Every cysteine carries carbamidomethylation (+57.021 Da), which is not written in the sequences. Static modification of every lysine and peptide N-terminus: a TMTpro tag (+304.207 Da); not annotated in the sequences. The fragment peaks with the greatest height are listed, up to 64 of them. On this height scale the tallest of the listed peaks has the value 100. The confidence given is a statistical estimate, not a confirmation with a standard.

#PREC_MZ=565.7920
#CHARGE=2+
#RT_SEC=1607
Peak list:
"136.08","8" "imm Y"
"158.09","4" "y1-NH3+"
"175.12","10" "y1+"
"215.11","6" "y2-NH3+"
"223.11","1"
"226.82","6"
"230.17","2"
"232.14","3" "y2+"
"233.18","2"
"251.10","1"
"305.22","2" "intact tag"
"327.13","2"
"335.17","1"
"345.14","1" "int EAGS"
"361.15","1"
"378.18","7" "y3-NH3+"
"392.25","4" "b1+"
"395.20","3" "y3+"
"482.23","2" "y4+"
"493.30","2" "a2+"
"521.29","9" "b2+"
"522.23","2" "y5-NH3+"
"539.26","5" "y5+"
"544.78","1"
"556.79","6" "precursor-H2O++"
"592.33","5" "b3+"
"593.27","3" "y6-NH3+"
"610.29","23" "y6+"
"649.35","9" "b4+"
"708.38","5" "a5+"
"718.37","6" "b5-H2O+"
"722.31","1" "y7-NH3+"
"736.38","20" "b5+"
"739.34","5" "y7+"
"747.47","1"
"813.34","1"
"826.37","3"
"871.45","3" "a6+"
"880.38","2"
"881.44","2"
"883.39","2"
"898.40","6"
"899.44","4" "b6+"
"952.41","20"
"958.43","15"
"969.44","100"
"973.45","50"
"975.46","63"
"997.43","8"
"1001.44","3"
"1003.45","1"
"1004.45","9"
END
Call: SEAGSYGR
Probability correct: 99%
Modifications: only the fixed ones; Molecular formula: C41[13C]7H76N12[15N]2O17; Calculated monoisotopic mass: 1129.5688 Da; Precursor mass error: +0.5 ppm; Explained intensity: 34%; Bond coverage: 7 of 7; Order taken from the database: none

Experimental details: Proteins were cut into peptides with trypsin. The peptides were measured on Orbitrap Fusion Lumos.